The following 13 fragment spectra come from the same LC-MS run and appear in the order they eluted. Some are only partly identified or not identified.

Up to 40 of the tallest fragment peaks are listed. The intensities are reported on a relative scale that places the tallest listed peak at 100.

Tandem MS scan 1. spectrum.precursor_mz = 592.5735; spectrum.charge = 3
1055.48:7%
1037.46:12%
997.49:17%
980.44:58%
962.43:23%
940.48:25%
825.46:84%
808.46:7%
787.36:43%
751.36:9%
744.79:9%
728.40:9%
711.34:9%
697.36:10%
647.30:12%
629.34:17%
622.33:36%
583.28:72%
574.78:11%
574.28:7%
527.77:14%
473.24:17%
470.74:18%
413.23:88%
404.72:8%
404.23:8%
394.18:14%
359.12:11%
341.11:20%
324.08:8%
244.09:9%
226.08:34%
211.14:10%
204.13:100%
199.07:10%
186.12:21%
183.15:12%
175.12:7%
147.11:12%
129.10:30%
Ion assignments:
| m/z | ion |
|---|---|
| 175.12 | y1 +R |
| 647.30 | y5 |
| 744.79 | y13++ |
Peptide matches: {"ASEDGESVGHC(cam)PSC(cam)QR": "toss-up, 60%", "other": "toss-up, 40%"}
Another precursor seems to contribute: ENDPVRGPDGK, 2+, precursor 592.29. Ions: y1 147.11, y2 204.13, b2 244.09, b3 359.12, y5 473.24, y6 629.34, b6 711.34, y7 728.40, y8 825.46, y9 940.48, b9 980.44, b10 1037.46

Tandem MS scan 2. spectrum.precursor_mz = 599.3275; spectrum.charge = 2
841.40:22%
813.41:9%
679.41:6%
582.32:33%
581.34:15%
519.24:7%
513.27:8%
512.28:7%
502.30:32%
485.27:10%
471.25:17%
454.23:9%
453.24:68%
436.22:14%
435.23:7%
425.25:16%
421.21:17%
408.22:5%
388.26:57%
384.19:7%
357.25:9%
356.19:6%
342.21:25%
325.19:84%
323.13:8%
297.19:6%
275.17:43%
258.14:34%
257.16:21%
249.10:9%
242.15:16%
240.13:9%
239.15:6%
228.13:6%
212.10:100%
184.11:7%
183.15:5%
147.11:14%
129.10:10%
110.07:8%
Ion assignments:
| m/z | ion |
|---|---|
| 147.11 | y1 +K |
| 357.25 | y3 +PL |
| 679.41 | y6 +PPQ |
| 519.24 | b4 |
| 841.40 | b7 +PPQ |
| 421.21 | b7++ |
| 129.10 | y1-H2O |
| 813.41 | a7 |
| 110.07 | immonium H |
Peptide matches: {"(pyro)-QNHRPPQPLK": "very likely, 90%"}
Mods: cyclisation to pyroglutamate on the N-terminus
Formula: C53H84N18O14
Explained intensity: 13%

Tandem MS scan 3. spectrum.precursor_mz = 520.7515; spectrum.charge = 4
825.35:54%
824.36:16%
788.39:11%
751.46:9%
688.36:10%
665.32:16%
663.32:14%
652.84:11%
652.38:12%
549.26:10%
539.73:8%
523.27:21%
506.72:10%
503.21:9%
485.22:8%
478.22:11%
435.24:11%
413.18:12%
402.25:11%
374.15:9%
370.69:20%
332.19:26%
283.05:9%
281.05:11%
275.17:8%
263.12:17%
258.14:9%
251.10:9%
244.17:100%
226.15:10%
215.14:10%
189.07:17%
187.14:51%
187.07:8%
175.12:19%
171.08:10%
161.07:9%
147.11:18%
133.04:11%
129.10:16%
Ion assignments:
| m/z | ion |
|---|---|
| 175.12 | y1 +R |
| 402.25 | y3 +VQ |
| 652.38 | y5 +HL |
| 751.46 | y6 +V |
| 652.84 | y10++ |
| 688.36 | y11++ +A |
| 258.14 | a3 |
| 133.04 | immonium C(cam) |
Peptide matches: {"TPSSTC(cam)AAC(cam)QQHVHLVQR": "very likely, 90%"}
Mods: carbamidomethylation on C6 and carbamidomethylation on C9
Formula: C84H138N30O28S2
Explained intensity: 14%

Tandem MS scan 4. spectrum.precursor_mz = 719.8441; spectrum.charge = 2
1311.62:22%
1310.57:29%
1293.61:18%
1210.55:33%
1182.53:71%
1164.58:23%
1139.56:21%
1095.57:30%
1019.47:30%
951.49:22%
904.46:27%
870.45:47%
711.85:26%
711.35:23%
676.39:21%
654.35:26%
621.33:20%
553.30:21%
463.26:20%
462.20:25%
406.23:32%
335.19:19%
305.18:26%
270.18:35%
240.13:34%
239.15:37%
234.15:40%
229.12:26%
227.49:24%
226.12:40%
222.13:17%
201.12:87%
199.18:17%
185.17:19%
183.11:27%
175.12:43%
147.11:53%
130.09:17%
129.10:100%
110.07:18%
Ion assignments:
| m/z | ion |
|---|---|
| 147.11 | y1 +K |
| 234.15 | y2 +S |
| 305.18 | y3 +A |
| 406.23 | y4 +T |
| 553.30 | y5 +F |
| 654.35 | y6 +T |
| 904.46 | y8 +SY |
| 1019.47 | y9 +D |
| 1182.53 | y10 +Y |
| 1310.57 | y11 +Q |
| 129.10 | y1-H2O |
| 130.09 | y1-NH3 |
| 239.15 | b2-H2O |
| 240.13 | b2-NH3 |
Peptide matches: {"KQYDSYTFTASK": "near certain, 99%"}
Mods: none
Formula: C65H95N15O22
Explained intensity: 43%

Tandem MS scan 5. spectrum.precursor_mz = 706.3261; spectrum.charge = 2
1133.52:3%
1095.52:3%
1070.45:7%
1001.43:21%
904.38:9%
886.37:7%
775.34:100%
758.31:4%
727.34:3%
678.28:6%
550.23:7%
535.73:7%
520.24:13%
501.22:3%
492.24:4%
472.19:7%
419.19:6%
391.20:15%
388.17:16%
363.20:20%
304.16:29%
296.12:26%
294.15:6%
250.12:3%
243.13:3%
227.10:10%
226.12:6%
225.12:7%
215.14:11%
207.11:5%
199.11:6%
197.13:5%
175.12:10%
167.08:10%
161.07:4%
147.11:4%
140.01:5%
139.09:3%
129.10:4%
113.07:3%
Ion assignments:
| m/z | ion |
|---|---|
| 147.11 | y1 +K |
| 1095.52 | y9 |
| 129.10 | y1-H2O |
| 161.07 | a2 |
Peptide matches: {"GMQDTVEDFKNK": "toss-up, 60%", "other": "toss-up, 40%"}

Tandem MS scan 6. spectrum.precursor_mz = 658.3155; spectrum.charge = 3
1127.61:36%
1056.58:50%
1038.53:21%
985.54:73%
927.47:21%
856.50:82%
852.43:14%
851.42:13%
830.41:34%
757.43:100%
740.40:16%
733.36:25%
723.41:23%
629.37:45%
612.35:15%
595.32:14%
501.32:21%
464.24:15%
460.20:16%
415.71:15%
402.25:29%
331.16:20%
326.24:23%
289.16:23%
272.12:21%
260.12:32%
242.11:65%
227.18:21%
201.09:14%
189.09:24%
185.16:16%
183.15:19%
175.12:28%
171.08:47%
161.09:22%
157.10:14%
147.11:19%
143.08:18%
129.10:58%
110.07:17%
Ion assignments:
| m/z | ion |
|---|---|
| 147.11 | y1 +K |
| 733.36 | y6 |
| 830.41 | y7 +P |
| 415.71 | y7++ |
| 927.47 | y8 +P |
| 464.24 | y8++ |
| 157.10 | b2 +GV |
| 129.10 | a2 |
| 110.07 | immonium H |
Peptide matches: {"GVSTVFHC(cam)ASPPPFNNNK": "very likely, 90%"}
Mods: carbamidomethylation on C8
Formula: C87H129N25O26S
Explained intensity: 18%
Another precursor seems to contribute: STAAEVQQVLNR, 2+, precursor 658.35. Ions: y1 175.12, b2 189.09, b3 260.12, y2 289.16, b4 331.16, y3 402.25, b5 460.20, y4 501.32, y5 629.37, y6 757.43, y7 856.50, y8 985.54, y9 1056.58, y10 1127.61

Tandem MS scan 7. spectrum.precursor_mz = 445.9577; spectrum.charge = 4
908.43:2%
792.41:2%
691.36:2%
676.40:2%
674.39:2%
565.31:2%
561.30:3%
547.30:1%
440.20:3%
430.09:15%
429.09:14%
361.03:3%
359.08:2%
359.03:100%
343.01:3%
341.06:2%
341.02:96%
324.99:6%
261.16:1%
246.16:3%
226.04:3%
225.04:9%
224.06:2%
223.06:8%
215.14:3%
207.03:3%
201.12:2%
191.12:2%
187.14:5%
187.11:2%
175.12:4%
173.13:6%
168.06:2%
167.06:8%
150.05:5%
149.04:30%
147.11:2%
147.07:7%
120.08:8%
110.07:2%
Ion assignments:
| m/z | ion |
|---|---|
| 175.12 | y1 +R |
| 908.43 | y8 |
| 110.07 | immonium H |
| 120.08 | immonium F |
Peptide matches: {"FSLSDGEHSSAGHFFR": "toss-up, 55%", "other": "toss-up, 45%"}

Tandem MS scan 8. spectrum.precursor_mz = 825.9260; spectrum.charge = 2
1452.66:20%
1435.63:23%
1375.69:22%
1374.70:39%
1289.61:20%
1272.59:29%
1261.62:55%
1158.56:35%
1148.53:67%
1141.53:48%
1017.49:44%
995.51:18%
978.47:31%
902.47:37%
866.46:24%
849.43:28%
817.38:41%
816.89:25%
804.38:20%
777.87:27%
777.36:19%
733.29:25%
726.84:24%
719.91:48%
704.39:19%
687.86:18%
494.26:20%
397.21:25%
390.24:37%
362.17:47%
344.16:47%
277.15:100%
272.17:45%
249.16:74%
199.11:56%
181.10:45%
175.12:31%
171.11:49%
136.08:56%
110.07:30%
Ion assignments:
| m/z | ion |
|---|---|
| 902.47 | y7 |
| 1017.49 | y8 +D |
| 1148.53 | y9 +M |
| 1261.62 | y10 +L |
| 1374.70 | y11 +L |
| 687.86 | y11++ |
| 277.15 | b2 +YL |
| 390.24 | b3 +L |
| 1375.69 | b11 |
| 249.16 | a2 |
| 136.08 | immonium Y |
Peptide matches: {"YLLLMDLQDRNEK": "near certain, 99%"}
Mods: none
Formula: C72H119N19O23S
Explained intensity: 37%

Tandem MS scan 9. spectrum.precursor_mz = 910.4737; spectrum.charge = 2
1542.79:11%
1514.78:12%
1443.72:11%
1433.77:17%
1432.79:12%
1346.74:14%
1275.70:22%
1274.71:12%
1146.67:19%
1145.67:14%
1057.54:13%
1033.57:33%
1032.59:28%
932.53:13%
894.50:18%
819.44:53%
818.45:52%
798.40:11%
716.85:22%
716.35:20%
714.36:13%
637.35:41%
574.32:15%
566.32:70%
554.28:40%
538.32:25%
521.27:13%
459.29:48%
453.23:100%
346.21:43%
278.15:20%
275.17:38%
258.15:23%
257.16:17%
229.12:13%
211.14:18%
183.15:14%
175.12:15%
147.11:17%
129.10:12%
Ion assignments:
| m/z | ion |
|---|---|
| 147.11 | y1 +K |
| 278.15 | y2 +M |
| 521.27 | y5 +GSV |
| 714.36 | b6 |
| 1057.54 | b9 +IET |
| 1443.72 | b13 |
| 1542.79 | b14 +V |
| 129.10 | y1-H2O |
| 716.35 | y13-H2O++ |
| 716.85 | y13-H2O++ M+1 |
Peptide matches: {"TIRPMDIETIEGSVMK": "very likely, 90%"}
Mods: none
Formula: C77H134N20O26S2
Explained intensity: 15%

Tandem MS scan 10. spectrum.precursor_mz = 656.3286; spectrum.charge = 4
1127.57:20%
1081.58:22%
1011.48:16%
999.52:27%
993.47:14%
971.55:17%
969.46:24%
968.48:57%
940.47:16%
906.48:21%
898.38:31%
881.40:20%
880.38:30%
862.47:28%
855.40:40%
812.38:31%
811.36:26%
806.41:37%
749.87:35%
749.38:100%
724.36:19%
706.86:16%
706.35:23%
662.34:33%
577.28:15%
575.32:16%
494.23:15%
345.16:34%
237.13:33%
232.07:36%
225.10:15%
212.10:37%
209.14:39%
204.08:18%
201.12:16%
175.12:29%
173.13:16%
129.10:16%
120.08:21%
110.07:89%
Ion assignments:
| m/z | ion |
|---|---|
| 175.12 | y1 +R |
| 575.32 | y5 |
| 662.34 | y6 +S |
| 749.38 | y7 +S |
| 862.47 | y8 +L |
| 999.52 | y9 +H |
| 1127.57 | y10 +Q |
| 706.35 | y12++ +HF |
| 749.87 | y13++ +S |
| 806.41 | y14++ +L |
| 906.48 | y16++ +SI |
| 237.13 | b2 +HV |
| 494.23 | b4 +QE |
| 811.36 | b7 +TTD |
| 898.38 | b8 +S |
| 1011.48 | b9 +I |
| 812.38 | b14++ |
| 577.28 | b5-H2O |
| 880.38 | b8-H2O |
| 993.47 | b9-H2O |
| 209.14 | a2 |
| 173.13 | internal SI-CO |
| 201.12 | internal SI |
| 225.10 | internal SH |
| 110.07 | immonium H |
| 120.08 | immonium F |
Peptide matches: {"HVQETTDSILSHFQHLSSSLAER": "near certain, 99%"}
Mods: none
Formula: C112H176N34O39
Explained intensity: 68%

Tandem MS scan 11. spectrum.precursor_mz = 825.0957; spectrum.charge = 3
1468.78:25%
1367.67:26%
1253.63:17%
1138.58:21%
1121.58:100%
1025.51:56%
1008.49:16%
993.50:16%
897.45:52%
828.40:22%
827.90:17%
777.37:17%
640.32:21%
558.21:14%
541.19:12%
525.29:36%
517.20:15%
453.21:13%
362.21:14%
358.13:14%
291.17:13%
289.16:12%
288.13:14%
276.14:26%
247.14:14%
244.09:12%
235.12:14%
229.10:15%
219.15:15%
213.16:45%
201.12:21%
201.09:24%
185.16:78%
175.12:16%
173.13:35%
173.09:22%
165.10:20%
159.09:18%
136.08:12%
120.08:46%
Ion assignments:
| m/z | ion |
|---|---|
| 291.17 | y3 +SGK |
| 362.21 | y4 +A |
| 1121.58 | y11 |
| 1468.78 | y14 +PHI |
| 993.50 | y18++ |
| 213.16 | b2 +LV |
| 173.09 | y4-NH3++ |
| 185.16 | a2 |
| 120.08 | immonium F |
| 136.08 | immonium Y |
Peptide matches: {"LVFQQEM(ox)LPHIPGVYTLEASGK": "very likely, 90%"}
Mods: oxidation on M7
Formula: C113H177N27O33S
Explained intensity: 37%
Another precursor seems to contribute: AENNEFITWNDIQASVDHVNR, 3+, precursor 824.72. Ions: y1 175.12, b2 201.09, y2 289.16, y4 525.29, y5 640.32, y8 897.45, y9 1025.51, y11 1253.63, y12 1367.67

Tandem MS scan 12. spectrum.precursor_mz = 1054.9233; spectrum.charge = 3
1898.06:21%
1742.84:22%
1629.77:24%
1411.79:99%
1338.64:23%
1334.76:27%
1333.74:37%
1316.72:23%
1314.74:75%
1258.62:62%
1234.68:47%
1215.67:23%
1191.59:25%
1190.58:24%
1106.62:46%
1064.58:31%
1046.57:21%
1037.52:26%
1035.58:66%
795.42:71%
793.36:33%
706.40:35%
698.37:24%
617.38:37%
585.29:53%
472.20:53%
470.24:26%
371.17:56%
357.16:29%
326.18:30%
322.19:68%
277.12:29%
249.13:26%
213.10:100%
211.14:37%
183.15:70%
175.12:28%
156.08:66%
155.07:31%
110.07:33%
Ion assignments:
| m/z | ion |
|---|---|
| 175.12 | y1 +R |
| 1035.58 | y9 |
| 1106.62 | y10 +A |
| 1234.68 | y11 +Q |
| 1333.74 | y12 +V |
| 1064.58 | b22++ |
| 1316.72 | y12-NH3 |
Peptide matches: {"KIALFGATGNTGLTTLAQAVQAGYEVTVLVR": "toss-up, 60%", "other": "toss-up, 40%"}

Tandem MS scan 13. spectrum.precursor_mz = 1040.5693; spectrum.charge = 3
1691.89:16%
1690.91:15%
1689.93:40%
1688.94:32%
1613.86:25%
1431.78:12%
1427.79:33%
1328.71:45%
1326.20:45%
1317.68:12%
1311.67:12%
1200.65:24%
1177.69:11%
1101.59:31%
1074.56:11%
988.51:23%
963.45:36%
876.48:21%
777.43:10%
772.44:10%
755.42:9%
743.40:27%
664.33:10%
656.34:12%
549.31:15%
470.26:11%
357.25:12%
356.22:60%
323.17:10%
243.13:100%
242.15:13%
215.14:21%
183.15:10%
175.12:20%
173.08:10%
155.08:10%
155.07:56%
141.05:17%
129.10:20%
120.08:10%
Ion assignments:
| m/z | ion |
|---|---|
| 175.12 | y1 +R |
| 549.31 | y4 +QFV |
| 664.33 | y5 +D |
| 777.43 | y6 +L |
| 876.48 | y7 +V |
| 1688.94 | y15 |
| 1326.20 | y25++ |
| 243.13 | b2 +LE |
| 356.22 | b3 +L |
| 1317.68 | y25-NH3++ |
| 215.14 | a2 |
| 120.08 | immonium F |
| 1689.93 | y15 M+1 |
Peptide matches: {"LELLPGGLLESHGDPGPLFSTIVLDQFVR": "very likely, 90%"}
Mods: none
Formula: C144H227N35O42
Explained intensity: 43%

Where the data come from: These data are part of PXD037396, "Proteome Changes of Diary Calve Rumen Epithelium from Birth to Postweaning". The sample was sourced from Bos taurus. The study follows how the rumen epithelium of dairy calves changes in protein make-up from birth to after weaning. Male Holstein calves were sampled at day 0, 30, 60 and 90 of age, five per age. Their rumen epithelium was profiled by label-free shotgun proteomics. Experimental condition: strain: Holstein; material: rumen epithelium. Protein digestion was performed with trypsin. Instrument: Q Exactive HF; fragmentation: HCD.